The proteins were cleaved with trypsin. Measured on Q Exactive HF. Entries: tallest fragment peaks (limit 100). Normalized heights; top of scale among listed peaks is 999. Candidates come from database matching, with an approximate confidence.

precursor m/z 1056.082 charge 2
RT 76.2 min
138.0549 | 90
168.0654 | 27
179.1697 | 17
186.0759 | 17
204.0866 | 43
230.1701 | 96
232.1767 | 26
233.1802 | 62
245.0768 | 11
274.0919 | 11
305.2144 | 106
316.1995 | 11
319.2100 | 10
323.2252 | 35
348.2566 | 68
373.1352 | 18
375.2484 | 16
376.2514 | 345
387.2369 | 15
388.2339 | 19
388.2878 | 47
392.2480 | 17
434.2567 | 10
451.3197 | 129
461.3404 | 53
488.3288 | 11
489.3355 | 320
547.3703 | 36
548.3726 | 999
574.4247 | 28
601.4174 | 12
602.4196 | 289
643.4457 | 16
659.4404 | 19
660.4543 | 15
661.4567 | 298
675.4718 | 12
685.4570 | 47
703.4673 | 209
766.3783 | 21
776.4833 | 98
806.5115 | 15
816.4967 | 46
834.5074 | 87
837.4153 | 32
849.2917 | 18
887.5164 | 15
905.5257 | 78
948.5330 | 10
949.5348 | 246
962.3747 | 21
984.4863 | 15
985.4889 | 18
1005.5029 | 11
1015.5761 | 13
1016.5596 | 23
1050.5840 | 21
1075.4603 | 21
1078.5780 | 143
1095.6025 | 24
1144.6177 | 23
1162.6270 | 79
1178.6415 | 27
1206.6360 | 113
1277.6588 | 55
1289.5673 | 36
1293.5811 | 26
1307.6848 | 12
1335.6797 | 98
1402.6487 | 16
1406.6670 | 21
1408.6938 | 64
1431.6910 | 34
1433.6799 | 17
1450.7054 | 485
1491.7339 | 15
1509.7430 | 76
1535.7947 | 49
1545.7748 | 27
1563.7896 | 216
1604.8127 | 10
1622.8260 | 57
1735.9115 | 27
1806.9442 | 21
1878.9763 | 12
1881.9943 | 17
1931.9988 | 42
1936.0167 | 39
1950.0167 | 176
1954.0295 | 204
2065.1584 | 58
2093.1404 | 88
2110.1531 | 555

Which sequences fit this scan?
- (tmtpro)-AILTMDEQEDLPK(tmtpro) (confidence 0.99)

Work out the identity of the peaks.
451.32 y1, 548.37 y2, 661.46 y3, 776.48 y4, 905.53 y5, 1162.63 y7, 1277.66 y8, 1408.69 y9, 1509.74 y10, 1622.83 y11, 1735.91 y12, 376.25 b1, 489.34 b2, 602.42 b3, 703.47 b4, 834.51 b5, 949.53 b6, 1078.58 b7, 1206.64 b8, 1335.68 b9, 1450.71 b10, 1563.79 b11, 643.45 y3-H2O, 887.52 y5-H2O, 1015.58 y6-H2O, 1016.56 y6-NH3, 1144.62 y7-H2O, 1491.73 y10-H2O, 1604.81 y11-H2O, 685.46 b4-H2O, 816.50 b5-H2O, 1433.68 b10-NH3, 1545.77 b11-H2O, 348.26 a1, 461.34 a2, 574.42 a3, 675.47 a4, 806.51 a5, 1050.58 a7, 1178.64 a8, 1307.68 a9, 1535.79 a11, 245.08 int DE, 373.14 int DEQ, 305.21 whole tag

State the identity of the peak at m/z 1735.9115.
The annotation at m/z 1735.9115 is y12, which stands for the last 12 residues (ILTMDEQEDLPK), charge 1+.

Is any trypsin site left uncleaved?
Missed sites: 0.